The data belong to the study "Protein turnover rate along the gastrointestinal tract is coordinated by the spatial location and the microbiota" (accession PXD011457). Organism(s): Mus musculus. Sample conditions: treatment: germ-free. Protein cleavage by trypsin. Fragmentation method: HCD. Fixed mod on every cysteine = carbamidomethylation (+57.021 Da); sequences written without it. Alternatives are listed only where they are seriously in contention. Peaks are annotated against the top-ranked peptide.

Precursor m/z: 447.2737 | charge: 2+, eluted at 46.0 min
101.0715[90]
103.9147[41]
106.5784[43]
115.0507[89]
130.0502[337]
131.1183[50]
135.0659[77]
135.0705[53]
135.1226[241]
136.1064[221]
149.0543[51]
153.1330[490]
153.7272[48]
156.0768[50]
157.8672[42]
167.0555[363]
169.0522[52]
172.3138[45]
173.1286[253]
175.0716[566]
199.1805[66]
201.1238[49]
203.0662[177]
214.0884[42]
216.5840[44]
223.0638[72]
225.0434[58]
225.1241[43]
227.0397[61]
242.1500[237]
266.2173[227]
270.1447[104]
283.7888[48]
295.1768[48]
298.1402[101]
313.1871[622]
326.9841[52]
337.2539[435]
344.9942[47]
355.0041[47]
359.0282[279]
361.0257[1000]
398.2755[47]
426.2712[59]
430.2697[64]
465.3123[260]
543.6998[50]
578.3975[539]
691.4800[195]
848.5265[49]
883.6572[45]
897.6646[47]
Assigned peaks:
101.0715  imm(Q)
135.1226  y(1)-H2O
136.1064  y(1)-NH3
153.1330  y(1)
175.0716  a(2)
203.0662  b(2)
266.2173  y(2)
298.1402  b(3)-H2O
313.1871  int(LQA)
337.2539  y(3)
426.2712  int(LLQA)
465.3123  y(4)
578.3975  y(5)
691.4800  y(6)
ID: DSLLQALK[+6.0201], firm
Modifications: a heavy SILAC label on K8
Calculated mass: 892.5325 Da
Precursor error: +0.4 ppm
Bond coverage: 6 of 7
Measured neutral mass: 892.533 Da
Residues the ladder does not order: D1-S2